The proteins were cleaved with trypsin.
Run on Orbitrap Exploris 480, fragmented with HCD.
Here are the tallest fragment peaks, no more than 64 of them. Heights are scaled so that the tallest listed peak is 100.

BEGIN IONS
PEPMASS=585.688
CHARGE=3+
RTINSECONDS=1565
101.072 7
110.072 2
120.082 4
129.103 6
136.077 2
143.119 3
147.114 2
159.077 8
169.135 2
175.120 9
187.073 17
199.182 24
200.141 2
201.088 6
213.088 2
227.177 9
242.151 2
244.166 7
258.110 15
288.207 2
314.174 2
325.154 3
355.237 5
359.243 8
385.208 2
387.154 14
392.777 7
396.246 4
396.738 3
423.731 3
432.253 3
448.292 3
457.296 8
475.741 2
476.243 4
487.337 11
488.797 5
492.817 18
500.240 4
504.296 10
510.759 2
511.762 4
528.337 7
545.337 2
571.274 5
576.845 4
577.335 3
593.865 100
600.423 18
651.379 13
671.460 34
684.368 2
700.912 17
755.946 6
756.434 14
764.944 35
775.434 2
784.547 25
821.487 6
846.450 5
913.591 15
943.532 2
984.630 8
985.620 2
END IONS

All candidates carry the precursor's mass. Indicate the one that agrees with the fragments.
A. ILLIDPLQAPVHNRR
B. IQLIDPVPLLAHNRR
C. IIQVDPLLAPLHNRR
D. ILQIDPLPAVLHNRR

C (IIQVDPLLAPLHNRR). b and y ion matches: 4 for A, 6 for B, 12 for C and 6 for D.

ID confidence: 0.99
Explained peaks: 175.12 y1, 396.74 y6++, 432.25 y7++, 488.80 y8++, 545.34 y9++, 593.87 y10++, 651.38 y11++, 700.91 y12++, 764.94 y13++, 821.49 y14++, 227.18 b2, 355.24 b3, 775.43 y6-NH3, 755.95 y13-H2O++, 756.43 y13-NH3++, 199.18 a2, 213.09 int DP, 242.15 int IQ, 101.07 Q immonium, 110.07 H immonium
Apparently also in the isolation window: DAAELALKAIR [z=2] - 187.07 b2, 258.11 b3, 288.21 y2, 359.24 y3, 387.15 b4, 487.34 y4, 500.24 b5, 571.27 b6, 600.42 y5, 671.46 y6, 784.55 y7, 913.59 y8, 984.63 y9